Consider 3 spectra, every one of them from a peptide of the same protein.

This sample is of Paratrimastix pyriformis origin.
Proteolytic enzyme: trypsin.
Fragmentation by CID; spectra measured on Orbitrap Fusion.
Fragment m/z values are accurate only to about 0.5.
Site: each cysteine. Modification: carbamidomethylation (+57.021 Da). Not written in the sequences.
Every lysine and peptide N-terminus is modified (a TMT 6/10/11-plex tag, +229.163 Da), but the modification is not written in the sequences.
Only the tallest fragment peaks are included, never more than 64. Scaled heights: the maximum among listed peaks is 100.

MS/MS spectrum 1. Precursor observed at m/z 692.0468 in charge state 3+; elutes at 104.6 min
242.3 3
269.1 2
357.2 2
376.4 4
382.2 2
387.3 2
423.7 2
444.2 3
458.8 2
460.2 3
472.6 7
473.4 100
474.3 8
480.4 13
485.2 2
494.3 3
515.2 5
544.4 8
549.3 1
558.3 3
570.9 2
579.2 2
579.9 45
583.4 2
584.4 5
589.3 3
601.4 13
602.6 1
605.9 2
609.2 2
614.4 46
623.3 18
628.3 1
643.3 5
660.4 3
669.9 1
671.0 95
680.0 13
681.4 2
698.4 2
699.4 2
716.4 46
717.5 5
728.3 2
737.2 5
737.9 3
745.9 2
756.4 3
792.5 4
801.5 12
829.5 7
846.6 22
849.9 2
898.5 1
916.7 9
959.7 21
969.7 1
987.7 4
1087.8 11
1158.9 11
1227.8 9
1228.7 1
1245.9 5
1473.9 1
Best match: MVEAGEIQASIDQPK 0.99
Ions assigned: 376.4 = y1, 473.4 = y2, 601.4 = y3, 716.4 = y4, 829.5 = y5, 916.7 = y6, 987.7 = y7, 494.3 = y7²⁺, 558.3 = y8²⁺, 460.2 = b2, 589.3 = b3, 660.4 = b4, 846.6 = b6, 959.7 = b7, 480.4 = b7²⁺, 1087.8 = b8, 544.4 = b8²⁺, 1158.9 = b9, 579.9 = b9²⁺, 1245.9 = b10, 623.3 = b10²⁺, 1473.9 = b12, 801.5 = b13²⁺, 570.9 = b9-H2O²⁺, 1227.8 = b10-H2O, 792.5 = b13-H2O²⁺, 614.4 = b10-H2O²⁺ or y9²⁺, 474.3 = y2 isotope, 602.6 = y3 isotope

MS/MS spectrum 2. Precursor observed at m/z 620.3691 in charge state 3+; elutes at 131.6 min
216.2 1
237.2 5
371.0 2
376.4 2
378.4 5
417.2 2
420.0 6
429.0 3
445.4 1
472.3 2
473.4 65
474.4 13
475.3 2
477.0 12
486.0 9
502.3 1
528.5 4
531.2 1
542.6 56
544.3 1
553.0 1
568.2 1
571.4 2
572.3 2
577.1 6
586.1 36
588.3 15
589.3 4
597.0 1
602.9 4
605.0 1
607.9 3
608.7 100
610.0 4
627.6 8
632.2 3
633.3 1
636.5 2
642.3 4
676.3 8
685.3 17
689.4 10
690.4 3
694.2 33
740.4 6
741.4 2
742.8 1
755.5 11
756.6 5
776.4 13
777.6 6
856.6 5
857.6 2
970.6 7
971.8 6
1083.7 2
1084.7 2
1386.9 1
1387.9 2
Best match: IIDAITNLSTDPK 0.99
Ions assigned: 376.4 = y1, 473.4 = y2, 237.2 = y2²⁺, 588.3 = y3, 689.4 = y4, 776.4 = y5, 571.4 = b3, 642.3 = b4, 755.5 = b5, 856.6 = b6, 429.0 = b6²⁺, 970.6 = b7, 486.0 = b7²⁺, 1083.7 = b8, 542.6 = b8²⁺, 586.1 = b9²⁺, 1386.9 = b11, 694.2 = b11²⁺, 420.0 = b6-H2O²⁺, 477.0 = b7-H2O²⁺, 627.6 = b10-H2O²⁺, 685.3 = b11-H2O²⁺ or b11-NH3²⁺, 474.4 = y2 isotope, 589.3 = y3 isotope, 690.4 = y4 isotope, 756.6 = b5 isotope, 777.6 = y5 isotope, 857.6 = b6 isotope, 1084.7 = b8 isotope

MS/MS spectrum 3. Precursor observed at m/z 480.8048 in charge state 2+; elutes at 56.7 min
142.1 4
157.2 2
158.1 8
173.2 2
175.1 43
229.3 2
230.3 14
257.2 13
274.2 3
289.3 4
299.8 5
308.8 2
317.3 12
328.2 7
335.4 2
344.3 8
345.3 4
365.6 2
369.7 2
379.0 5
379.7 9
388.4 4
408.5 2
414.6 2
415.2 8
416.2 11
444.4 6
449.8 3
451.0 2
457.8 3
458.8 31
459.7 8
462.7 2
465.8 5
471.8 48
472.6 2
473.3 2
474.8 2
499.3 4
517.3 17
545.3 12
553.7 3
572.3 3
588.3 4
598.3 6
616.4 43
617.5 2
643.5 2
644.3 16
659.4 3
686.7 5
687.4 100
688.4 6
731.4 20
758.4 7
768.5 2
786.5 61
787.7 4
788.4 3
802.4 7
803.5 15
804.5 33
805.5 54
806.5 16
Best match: SVTVAVR 0.99
Ions assigned: 175.1 = y1, 274.2 = y2, 444.4 = y4, 545.3 = y5, 644.3 = y6, 317.3 = b1, 416.2 = b2, 517.3 = b3, 616.4 = b4, 687.4 = b5, 786.5 = b6, 158.1 = y1-NH3, 257.2 = y2-NH3, 328.2 = y3-NH3, 499.3 = b3-H2O, 598.3 = b4-H2O, 768.5 = b6-H2O, 289.3 = a1, 388.4 = a2, 659.4 = a5, 471.8 = precursor-H2O²⁺, 617.5 = b4 isotope, 688.4 = b5 isotope

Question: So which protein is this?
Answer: COP9 signalosome complex subunit 3 (PAPYR_5380, A0ABQ8ULM5).

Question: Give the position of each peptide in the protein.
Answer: IIDAITNLSTDPK (4-16), SVTVAVR (111-117), MVEAGEIQASIDQPK (333-347).

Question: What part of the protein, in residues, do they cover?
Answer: 35 of 411 residues, which is 9%.